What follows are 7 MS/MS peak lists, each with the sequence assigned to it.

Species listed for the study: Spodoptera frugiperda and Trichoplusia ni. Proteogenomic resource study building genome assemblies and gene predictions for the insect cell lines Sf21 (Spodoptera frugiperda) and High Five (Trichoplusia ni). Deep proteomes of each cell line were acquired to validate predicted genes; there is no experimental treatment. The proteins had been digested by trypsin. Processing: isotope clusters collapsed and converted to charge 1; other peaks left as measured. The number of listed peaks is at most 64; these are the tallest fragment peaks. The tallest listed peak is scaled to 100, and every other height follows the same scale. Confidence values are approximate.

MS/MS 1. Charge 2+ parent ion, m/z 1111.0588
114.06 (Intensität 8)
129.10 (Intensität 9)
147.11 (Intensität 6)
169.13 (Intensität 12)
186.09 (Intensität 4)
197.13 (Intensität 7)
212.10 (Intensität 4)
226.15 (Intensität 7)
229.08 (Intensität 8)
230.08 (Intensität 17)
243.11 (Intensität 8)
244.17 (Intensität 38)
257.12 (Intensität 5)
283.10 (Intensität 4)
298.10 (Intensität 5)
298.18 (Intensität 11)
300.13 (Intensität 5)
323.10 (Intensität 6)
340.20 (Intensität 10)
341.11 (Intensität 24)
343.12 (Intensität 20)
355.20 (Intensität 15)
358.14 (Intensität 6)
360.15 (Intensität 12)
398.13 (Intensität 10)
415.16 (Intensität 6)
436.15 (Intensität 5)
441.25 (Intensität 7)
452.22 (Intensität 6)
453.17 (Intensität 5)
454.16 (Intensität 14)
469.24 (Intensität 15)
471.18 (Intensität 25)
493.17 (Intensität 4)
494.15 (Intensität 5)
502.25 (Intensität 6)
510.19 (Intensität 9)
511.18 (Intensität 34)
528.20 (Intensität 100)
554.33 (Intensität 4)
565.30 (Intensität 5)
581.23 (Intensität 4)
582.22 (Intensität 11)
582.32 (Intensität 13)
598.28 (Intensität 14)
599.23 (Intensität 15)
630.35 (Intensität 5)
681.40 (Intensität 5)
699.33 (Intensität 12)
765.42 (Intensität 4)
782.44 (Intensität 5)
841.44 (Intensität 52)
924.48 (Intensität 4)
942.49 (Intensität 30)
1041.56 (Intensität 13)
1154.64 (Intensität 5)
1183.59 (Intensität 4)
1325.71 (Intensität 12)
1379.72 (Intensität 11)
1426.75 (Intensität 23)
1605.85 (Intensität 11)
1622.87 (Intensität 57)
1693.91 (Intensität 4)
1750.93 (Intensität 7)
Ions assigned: 528.20 [b5]; 1622.87 [y15]; 841.44 [y7]; 244.17 [y2]; 511.18 [b5-NH3]; 942.49 [y8]; 471.18 [b4]; 1426.75 [y13]; 343.12 [b3]; 230.08 [int DN]; 355.20 [y3-H2O]; 469.24 [int PNKE]; 598.28 [int PNKEE]; 454.16 [b4-NH3]; 1041.56 [y9]; 582.32 [int PVTGNL]; 169.13 [int PV-CO]; 1325.71 [y12]; 582.22 [b6-NH3]; 1605.85 [y15-NH3]; 298.18 [int PVT]; 340.20 [int PNK]; 510.19 [b5-H2O]; 129.10 [y1-H2O]; 114.06 [b1]; 229.08 [b2]; 243.11 [int NQ]; 226.15 [y2-H2O]; 1750.93 [y17]; 197.13 [int PV]; 441.25 [int TPNK]; 147.11 [y1]; 358.14 [int DNQ]; 502.25 [y4]; 415.16 [int DNQG]; 1154.64 [y10]; 453.17 [b4-H2O]; 257.12 [int QGA]; 300.13 [int NQG]; 630.35 [y5]; 1693.91 [y16]; 186.09 [int QG]; 212.10 [int PN]; 924.48 [y8-H2O]; 581.23 [b6-H2O]
Putative IDs: {"[+42.0106]-ADNQGAPVTGNLVTPNKEEPK": 0.99}
Theoretical neutral mass: 2220.1022 Da
Order taken from the database: P7-V8, G10-N11, P15-N16

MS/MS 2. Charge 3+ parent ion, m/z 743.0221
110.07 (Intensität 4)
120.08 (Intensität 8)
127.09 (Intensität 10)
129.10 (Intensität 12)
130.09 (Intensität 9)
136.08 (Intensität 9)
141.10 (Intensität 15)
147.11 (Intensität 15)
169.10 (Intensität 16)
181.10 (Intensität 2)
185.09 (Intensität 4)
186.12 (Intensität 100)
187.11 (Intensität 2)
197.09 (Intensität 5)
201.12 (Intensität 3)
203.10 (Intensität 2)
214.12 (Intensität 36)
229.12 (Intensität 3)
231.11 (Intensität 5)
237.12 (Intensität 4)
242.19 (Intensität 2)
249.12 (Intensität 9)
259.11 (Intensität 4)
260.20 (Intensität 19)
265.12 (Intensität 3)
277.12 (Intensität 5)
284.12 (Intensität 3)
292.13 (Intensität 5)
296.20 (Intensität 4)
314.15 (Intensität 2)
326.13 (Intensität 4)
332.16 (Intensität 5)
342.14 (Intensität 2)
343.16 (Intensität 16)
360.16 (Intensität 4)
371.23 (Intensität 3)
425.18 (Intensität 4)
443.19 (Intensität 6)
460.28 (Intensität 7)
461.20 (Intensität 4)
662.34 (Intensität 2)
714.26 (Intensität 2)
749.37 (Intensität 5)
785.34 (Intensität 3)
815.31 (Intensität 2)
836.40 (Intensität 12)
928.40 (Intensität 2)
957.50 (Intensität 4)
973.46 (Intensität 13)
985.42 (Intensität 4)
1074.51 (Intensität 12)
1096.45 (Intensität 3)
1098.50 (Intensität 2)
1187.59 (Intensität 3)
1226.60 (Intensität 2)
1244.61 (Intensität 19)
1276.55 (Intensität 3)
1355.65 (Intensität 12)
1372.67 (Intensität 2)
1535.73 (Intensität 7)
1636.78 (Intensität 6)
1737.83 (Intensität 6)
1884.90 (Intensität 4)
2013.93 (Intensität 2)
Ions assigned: 186.12 [a2]; 214.12 [b2]; 1244.61 [y12]; 260.20 [y2]; 343.16 [b3]; 147.11 [y1]; 973.46 [y9]; 836.40 [y8]; 1355.65 [y13-NH3]; 1074.51 [y10]; 129.10 [y1-H2O]; 130.09 [y1-NH3]; 136.08 [imm(Y)]; 249.12 [int FT]; 120.08 [imm(F)]; 460.28 [y4]; 1535.73 [y14]; 1636.78 [y15]; 1737.83 [y16]; 197.09 [b2-NH3]; 749.37 [y7]; 231.11 [int FT-H2O]; 292.13 [int YQ]; 277.12 [int EF]; 237.12 [int TY-CO]; 326.13 [b3-NH3]; 1884.90 [y17]; 259.11 [int EF-H2O]; 185.09 [int TT-H2O]; 110.07 [imm(H)]; 201.12 [int VE-CO]; 229.12 [int VE]; 265.12 [int TY]; 1187.59 [y11]; 371.23 [y3-H2O]; 2013.93 [y18]; 662.34 [y6]; 1372.67 [y13]; 203.10 [int TT]; 1226.60 [y12-H2O]; 242.19 [y2-H2O]
Putative IDs: {"NVEFTTYQGLTHSSSDAELK": 0.99}
Theoretical neutral mass: 2226.0441 Da
Order taken from the database: N1-V2, S15-D16, A17-E18

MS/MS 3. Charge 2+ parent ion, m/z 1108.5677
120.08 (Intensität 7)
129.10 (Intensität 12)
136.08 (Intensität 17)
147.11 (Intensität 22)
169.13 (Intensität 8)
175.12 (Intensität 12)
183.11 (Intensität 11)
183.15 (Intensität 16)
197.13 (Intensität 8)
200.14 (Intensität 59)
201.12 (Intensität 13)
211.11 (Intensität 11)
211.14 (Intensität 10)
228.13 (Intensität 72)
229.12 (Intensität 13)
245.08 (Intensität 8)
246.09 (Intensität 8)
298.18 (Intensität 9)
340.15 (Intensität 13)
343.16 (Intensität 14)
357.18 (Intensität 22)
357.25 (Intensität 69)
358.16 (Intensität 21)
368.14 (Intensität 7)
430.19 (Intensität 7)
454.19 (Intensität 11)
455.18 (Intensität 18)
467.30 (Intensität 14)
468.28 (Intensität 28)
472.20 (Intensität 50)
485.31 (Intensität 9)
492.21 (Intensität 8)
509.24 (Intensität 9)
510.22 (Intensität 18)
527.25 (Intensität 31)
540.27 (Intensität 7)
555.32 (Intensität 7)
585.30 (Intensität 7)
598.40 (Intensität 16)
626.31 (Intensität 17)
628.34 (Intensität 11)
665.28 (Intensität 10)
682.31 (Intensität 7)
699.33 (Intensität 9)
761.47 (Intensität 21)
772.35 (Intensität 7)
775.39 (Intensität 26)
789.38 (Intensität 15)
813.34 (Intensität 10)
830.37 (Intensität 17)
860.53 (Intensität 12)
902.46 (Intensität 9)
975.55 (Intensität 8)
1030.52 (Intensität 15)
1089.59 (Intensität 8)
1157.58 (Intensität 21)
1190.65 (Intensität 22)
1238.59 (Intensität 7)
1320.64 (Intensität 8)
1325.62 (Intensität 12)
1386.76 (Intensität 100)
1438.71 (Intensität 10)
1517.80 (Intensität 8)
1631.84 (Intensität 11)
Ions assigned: 1386.76 [y12]; 228.13 [b2]; 357.25 [y3]; 200.14 [a2]; 472.20 [b4]; 527.25 [int PVTND]; 468.28 [y4-NH3]; 1190.65 [y10]; 147.11 [y1]; 357.18 [b3]; 358.16 [int LED]; 455.18 [b4-NH3]; 626.31 [int PVTNDV]; 136.08 [imm(Y)]; 830.37 [b7]; 183.15 [int PI-CO]; 598.40 [y5]; 343.16 [int DLN]; 467.30 [y4-H2O]; 201.12 [int VT]; 229.12 [int DL]; 340.15 [b3-NH3]; 129.10 [y1-H2O]; 860.53 [y7]; 211.11 [b2-NH3]; 183.11 [int VT-H2O]; 1631.84 [y14]; 454.19 [b4-H2O]; 813.34 [b7-NH3]; 211.14 [int PI]; 298.18 [int PVT]; 485.31 [y4]; 699.33 [b6]; 1517.80 [y13]; 245.08 [int ED]; 1089.59 [y9]; 169.13 [int PV-CO]; 197.13 [int PV]; 492.21 [int NDVY]; 246.09 [int NM]; 975.55 [y8]; 682.31 [b6-NH3]; 430.19 [int VTND]
Putative IDs: {"NLEDLNMPVTNDVYLQPIK": 0.99}
Theoretical neutral mass: 2215.1195 Da
Order taken from the database: N1-L2, P8-V9, V13-Y14, P17-I18

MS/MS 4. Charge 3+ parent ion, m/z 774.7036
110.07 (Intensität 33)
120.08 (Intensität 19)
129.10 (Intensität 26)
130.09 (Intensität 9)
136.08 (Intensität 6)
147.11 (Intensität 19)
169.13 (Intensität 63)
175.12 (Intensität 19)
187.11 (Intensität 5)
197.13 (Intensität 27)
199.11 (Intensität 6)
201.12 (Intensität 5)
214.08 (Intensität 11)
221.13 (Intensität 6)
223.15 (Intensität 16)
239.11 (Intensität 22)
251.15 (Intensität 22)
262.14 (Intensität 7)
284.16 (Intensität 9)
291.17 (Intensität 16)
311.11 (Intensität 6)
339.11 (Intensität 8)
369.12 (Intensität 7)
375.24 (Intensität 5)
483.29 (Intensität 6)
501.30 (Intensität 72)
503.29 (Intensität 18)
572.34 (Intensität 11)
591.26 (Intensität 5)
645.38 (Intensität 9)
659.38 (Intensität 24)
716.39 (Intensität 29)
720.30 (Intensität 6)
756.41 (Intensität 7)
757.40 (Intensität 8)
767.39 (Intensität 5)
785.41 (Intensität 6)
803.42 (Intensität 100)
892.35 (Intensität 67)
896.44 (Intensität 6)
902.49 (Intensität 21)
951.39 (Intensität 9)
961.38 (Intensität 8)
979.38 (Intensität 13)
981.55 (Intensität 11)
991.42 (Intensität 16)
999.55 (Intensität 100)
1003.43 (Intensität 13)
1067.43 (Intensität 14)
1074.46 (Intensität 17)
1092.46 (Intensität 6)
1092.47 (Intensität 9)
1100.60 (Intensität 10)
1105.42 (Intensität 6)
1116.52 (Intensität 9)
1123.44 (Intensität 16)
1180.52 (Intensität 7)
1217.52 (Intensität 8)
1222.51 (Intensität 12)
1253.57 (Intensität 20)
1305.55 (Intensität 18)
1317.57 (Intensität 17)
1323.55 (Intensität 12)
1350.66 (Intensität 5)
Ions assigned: 803.42 [y9]; 999.55 [y11]; 501.30 [y5]; 169.13 [int PV-CO]; 110.07 [imm(H)]; 716.39 [y8]; 197.13 [int PV]; 129.10 [y1-H2O]; 902.49 [y10]; 147.11 [y1]; 1305.55 [b14-H2O]; 1123.44 [b12]; 291.17 [y3]; 1222.51 [b13]; 1323.55 [b14]; 572.34 [y6]; 214.08 [b3-H2O]; 1100.60 [y12]; 130.09 [y1-NH3]; 284.16 [int PVS]; 951.39 [b10]; 483.29 [y5-H2O]; 199.11 [int TP]; 785.41 [y9-H2O]; 201.12 [int VT]; 187.11 [int VS]; 591.26 [int PGGQHN]
Putative IDs: {"GSSPGGQHNEGDVTPVSGSAPLGSK": 0.99}
Theoretical neutral mass: 2321.0884 Da
Order taken from the database: G1-E10, G11-D12, G18-S19, P21-L22, G23-S24

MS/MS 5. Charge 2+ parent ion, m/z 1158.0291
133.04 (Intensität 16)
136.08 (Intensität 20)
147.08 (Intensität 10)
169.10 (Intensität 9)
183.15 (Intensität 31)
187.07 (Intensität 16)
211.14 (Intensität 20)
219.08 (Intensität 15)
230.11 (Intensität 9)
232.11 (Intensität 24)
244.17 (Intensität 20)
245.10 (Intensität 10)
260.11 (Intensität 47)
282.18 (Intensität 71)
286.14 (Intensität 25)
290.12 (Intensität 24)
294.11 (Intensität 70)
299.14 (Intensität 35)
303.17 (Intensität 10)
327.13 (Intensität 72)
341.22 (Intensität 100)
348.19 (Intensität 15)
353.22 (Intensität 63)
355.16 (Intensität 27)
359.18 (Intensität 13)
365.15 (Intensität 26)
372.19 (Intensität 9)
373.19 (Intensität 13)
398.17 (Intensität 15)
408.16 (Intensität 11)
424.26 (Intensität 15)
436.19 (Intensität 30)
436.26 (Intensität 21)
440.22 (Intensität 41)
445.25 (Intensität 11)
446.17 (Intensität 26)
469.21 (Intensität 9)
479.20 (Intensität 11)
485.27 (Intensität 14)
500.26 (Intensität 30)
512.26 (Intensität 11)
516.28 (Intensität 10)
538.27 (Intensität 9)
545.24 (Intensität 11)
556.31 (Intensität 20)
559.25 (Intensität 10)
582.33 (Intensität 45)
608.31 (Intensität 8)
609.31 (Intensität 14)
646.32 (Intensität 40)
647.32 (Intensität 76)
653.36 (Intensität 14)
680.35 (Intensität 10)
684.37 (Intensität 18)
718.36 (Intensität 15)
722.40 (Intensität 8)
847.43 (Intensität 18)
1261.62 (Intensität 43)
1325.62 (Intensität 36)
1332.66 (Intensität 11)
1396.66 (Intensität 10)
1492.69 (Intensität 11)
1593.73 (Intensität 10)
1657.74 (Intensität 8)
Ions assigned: 341.22 [y3]; 1261.62 [y13-CH4SO]; 1325.62 [y13]; 446.17 [b4]; 286.14 [b3]; 244.17 [y2]; 136.08 [imm(Y)]; 556.31 [y6]; 684.37 [y8]; 847.43 [y9]; 187.07 [b2]; 133.04 [imm(C(cam))]; 398.17 [int YAY]; 485.27 [y5]; 373.19 [int C[+57.0215]VL]; 359.18 [int VC[+57.0215]V]; 545.24 [b5]; 1332.66 [y14-CH4SO]; 1492.69 [y15-CH4SO]; 479.20 [int APM[+15.9949]Y]; 408.16 [int PM[+15.9949]Y]; 1396.66 [y14]; 1593.73 [y16-CH4SO]; 1657.74 [y16]
Putative IDs: {"GEVC[+57.0215]VLTC[+57.0215]APM[+15.9949]YAYGAAGSPPK": 0.99}
Theoretical neutral mass: 2314.0432 Da
Order taken from the database: G1-E2, T7-C8, P10-A13, G15-A16, G18-S19, P21-K22

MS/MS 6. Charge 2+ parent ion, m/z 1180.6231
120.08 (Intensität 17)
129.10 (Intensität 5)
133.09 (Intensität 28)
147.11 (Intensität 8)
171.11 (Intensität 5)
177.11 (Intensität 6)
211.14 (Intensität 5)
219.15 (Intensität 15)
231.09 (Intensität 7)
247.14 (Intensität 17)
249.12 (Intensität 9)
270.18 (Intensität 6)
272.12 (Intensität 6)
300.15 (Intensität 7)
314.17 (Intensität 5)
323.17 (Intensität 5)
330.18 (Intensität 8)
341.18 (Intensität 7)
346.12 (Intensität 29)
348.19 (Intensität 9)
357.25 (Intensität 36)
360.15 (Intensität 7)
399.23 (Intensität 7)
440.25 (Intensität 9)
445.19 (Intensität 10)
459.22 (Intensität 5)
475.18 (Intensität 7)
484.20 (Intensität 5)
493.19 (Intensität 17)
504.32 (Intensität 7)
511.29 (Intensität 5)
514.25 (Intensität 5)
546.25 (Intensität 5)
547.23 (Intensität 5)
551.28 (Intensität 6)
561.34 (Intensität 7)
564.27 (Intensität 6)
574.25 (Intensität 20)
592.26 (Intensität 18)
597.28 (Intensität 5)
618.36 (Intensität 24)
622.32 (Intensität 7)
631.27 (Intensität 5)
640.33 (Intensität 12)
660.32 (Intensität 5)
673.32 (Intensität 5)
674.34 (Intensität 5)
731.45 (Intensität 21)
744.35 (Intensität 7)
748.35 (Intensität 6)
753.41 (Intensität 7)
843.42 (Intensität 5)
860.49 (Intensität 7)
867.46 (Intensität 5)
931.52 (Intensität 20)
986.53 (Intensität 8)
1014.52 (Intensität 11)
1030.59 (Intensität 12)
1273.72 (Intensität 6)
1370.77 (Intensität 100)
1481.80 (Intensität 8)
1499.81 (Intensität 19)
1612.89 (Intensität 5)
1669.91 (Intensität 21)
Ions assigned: 1370.77 [y14]; 357.25 [y3]; 346.12 [int TED]; 618.36 [y6]; 1669.91 [y17]; 731.45 [y7]; 931.52 [y9]; 574.25 [b5-H2O]; 1499.81 [y15]; 592.26 [b5]; 493.19 [int FTED]; 247.14 [b2]; 120.08 [imm(F)]; 219.15 [a2]; 1030.59 [y10]; 445.19 [int TEDV]; 249.12 [int FT]; 348.19 [b3]; 440.25 [int PGSVV]; 147.11 [y1]; 330.18 [b3-H2O]; 1481.80 [y15-H2O]; 300.15 [int GLE]; 341.18 [int PGSV]; 504.32 [y4]; 561.34 [y5]; 860.49 [y8]; 399.23 [int VGLE]; 270.18 [int VGL]; 564.27 [a5]; 272.12 [int DVG]; 1273.72 [y13]; 748.35 [b7]; 459.22 [b4-H2O]; 1612.89 [y16]; 843.42 [b8-H2O]; 211.14 [int PL]; 673.32 [b6-H2O]; 129.10 [y1-H2O]; 171.11 [int GL]; 314.17 [int AEL]
Putative IDs: {"VFTEDVGLEPGSVVAELGGFPLK": 0.99}
Theoretical neutral mass: 2359.2311 Da
Order taken from the database: V1-F2, E4-D5, G11-V13, P21-L22

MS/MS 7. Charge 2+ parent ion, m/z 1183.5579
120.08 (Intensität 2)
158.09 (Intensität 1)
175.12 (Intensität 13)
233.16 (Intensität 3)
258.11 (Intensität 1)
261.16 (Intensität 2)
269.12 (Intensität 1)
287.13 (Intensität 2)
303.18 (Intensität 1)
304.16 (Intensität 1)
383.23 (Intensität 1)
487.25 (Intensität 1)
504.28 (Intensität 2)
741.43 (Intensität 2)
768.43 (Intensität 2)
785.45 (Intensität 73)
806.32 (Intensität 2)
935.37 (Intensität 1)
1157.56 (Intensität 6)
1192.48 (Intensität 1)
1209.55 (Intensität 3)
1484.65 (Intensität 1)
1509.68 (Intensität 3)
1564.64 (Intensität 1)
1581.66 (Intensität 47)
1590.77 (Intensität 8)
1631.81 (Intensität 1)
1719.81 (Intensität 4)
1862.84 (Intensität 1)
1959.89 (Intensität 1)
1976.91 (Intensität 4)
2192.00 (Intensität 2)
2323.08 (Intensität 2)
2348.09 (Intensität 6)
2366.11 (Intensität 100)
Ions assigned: 2366.11 [parent]; 785.45 [y7]; 1581.66 [b13]; 175.12 [y1]; 1590.77 [y14]; 1157.56 [y10]; 1976.91 [y17]; 1719.81 [y15]; 1209.55 [b10]; 233.16 [a2]; 504.28 [y4]; 261.16 [b2]; 768.43 [y7-NH3]; 287.13 [y2-NH3]; 120.08 [imm(F)]; 2192.00 [b19]; 1959.89 [y17-NH3]; 1564.64 [b13-NH3]; 258.11 [int EQ]; 158.09 [y1-NH3]; 487.25 [y4-NH3]; 304.16 [y2]; 383.23 [int PAIT]; 1862.84 [b16]
Putative IDs: {"FLEQEEGGYRPC[+57.0215]DPAITVER": 0.90}
Theoretical neutral mass: 2365.1009 Da
Order taken from the database: F1-L2, Q4-E5, G7-R10, P11-D13, P14-I16, T17-V18